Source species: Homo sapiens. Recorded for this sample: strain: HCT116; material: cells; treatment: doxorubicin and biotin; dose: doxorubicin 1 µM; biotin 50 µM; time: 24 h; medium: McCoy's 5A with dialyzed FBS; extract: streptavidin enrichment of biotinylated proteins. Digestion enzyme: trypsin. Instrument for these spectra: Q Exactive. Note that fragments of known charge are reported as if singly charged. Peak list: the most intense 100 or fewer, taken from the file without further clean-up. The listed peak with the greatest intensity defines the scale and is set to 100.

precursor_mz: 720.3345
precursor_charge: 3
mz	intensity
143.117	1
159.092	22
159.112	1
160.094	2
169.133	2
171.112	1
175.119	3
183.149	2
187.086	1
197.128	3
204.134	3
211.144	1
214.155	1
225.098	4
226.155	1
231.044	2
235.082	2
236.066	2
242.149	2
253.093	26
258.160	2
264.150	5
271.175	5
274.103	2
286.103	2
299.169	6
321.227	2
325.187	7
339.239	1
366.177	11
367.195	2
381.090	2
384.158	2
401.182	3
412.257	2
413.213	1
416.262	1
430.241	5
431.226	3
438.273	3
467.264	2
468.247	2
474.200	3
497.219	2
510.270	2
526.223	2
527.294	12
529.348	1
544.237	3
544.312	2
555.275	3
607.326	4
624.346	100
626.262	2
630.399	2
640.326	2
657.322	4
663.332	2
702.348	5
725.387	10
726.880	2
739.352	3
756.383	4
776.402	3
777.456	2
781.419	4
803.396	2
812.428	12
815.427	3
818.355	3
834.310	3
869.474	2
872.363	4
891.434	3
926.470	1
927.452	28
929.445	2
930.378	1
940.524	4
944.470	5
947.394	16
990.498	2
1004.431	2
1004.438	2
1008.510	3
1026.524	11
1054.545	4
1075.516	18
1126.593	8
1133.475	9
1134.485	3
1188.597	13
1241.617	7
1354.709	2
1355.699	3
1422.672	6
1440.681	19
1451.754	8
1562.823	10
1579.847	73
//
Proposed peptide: unassigned